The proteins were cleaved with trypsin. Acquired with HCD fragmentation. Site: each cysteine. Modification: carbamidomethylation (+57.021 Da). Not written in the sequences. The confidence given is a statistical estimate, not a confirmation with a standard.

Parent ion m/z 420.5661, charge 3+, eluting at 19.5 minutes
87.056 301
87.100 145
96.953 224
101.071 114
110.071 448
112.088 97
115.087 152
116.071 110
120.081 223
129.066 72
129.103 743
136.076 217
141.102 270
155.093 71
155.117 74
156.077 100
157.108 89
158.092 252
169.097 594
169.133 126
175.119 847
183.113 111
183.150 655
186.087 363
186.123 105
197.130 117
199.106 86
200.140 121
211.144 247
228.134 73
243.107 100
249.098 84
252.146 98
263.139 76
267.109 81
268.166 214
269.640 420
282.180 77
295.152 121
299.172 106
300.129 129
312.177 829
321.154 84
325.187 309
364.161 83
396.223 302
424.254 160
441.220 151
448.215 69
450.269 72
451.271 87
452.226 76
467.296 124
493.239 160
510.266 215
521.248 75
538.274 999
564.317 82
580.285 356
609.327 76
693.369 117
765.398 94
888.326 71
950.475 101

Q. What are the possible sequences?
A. VPLNANIPEHR
Certainty: secure
Other contenders: none close

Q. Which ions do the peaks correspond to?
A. 87.056 [imm. N]; 110.071 [imm. H]; 112.088 [imm. R-NH3]; 157.108 [y1-H2O]; 158.092 [y1-NH3]; 169.133 [a2]; 175.119 [y1]; 197.130 [b2]; 269.640 [y4++]; 295.152 [y2-NH3]; 299.172 [internal LNA]; 300.129 [internal NAN]; 312.177 [y2]; 325.187 [internal PLN]; 364.161 [internal PEH]; 396.223 [internal PLNA]; 424.254 [b4]; 441.220 [y3]; 510.266 [internal PLNAN]; 521.248 [y4-NH3]; 538.274 [y4]; 609.327 [b6]; 765.398 [y6]; 950.475 [y8]
Further peaks fit a co-eluting peptide: AKPAVPLGANYR/3 at m/z 419.57, with 200.140 [b2]; 452.226 [y3]; 467.296 [b5]; 580.285 [y5]; 693.369 [y6]